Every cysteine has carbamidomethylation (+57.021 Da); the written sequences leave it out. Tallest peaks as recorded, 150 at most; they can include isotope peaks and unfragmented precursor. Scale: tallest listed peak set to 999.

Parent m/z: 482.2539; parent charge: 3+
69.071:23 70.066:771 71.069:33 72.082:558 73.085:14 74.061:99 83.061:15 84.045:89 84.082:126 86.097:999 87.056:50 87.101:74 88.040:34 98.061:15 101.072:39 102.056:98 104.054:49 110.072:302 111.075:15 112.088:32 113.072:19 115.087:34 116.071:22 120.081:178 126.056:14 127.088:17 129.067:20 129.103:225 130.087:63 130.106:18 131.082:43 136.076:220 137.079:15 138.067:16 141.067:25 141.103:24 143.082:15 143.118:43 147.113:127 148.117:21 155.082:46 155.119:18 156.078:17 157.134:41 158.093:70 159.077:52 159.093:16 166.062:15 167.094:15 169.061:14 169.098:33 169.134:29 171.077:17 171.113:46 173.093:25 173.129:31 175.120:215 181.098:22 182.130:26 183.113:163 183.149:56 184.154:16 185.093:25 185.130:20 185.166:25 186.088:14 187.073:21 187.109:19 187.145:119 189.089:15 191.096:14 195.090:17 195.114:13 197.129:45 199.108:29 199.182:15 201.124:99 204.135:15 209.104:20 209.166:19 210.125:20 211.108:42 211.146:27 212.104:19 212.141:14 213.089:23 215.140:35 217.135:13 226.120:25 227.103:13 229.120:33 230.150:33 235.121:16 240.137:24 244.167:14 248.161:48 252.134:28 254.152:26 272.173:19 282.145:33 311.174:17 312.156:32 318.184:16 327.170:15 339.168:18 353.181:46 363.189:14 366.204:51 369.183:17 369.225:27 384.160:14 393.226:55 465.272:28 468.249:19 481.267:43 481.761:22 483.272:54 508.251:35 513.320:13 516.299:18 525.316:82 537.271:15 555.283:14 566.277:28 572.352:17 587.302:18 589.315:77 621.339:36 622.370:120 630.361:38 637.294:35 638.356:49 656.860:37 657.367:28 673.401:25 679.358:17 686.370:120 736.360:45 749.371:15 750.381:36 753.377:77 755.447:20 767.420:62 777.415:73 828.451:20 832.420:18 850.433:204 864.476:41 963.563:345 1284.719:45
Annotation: 175.120 is y1; 589.315 is y5; 686.370 is y6; 189.089 is b2; 158.093 is y1-NH3; 525.316 is y5-CH4SO; 622.370 is y6-CH4SO; 171.077 is b2-H2O; 74.061 is a1; 70.066 is Imm-P; 72.082 is Imm-V; 86.097 is Imm-L/I; 104.054 is Imm-M; 112.088 is Imm-R-NH3; 71.069 is Imm-P M+1; 73.085 is Imm-V M+1; 87.101 is Imm-L/I M+1
Peptide: TSTSPTALPPAVM[Oxidation]R
Assignment confidence: 0.60

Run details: Sample origin: Streptomyces rimosus subsp. rimosus. Recorded for this sample: material: cells. Digested with trypsin. The instrument was Q Exactive HF. Fragment m/z values are singly charged equivalents where a charge could be assigned, and as recorded otherwise.